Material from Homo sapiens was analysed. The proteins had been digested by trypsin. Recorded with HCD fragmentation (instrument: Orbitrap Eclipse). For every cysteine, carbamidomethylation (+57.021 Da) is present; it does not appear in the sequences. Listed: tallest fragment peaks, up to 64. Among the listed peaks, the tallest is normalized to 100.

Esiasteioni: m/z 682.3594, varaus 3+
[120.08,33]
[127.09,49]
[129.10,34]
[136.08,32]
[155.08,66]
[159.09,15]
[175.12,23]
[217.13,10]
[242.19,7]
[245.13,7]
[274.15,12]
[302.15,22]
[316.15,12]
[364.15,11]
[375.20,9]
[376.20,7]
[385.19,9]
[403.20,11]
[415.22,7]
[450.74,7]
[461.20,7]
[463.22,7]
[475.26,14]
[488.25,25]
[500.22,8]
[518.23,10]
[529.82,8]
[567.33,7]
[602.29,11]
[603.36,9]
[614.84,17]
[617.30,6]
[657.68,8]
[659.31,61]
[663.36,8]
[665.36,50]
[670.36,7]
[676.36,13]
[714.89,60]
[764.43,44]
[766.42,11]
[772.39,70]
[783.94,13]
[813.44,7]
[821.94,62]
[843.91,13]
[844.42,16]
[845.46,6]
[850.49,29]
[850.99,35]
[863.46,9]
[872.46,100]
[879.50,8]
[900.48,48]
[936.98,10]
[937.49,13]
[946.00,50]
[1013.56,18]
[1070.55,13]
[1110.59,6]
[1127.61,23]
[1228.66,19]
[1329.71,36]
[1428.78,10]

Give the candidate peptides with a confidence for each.
GPFTDVVTTNLKLGNPTDR
Conf.: 99%

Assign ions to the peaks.
imm. F 120.08, a2 127.09, b2 155.08, y1 175.12, PF-CO internal 217.13, LK internal 242.19, PF internal 245.13, a3 274.15, b3 302.15, TDV internal 316.15, FTD internal 364.15, a4 375.20, b4-H2O 385.19, b4 403.20, TDVV internal 415.22, PFTD internal 461.20, y4 488.25, b5-H2O 500.22, b5 518.23, y5 602.29, y11(2+) 614.84, y6 659.31, y18(3+) 663.36, y12(2+) 665.36, parent-H2O(3+) 676.36, y13(2+) 714.89, y14(2+) 764.43, y7 772.39, y15-NH3(2+) 813.44, y15(2+) 821.94, y16-H2O(2+) 863.46, y16(2+) 872.46, y17-NH3(2+) 937.49, y17(2+) 946.00, y9 1013.56, y10-NH3 1110.59, y10 1127.61, y11 1228.66, y12 1329.71, y13 1428.78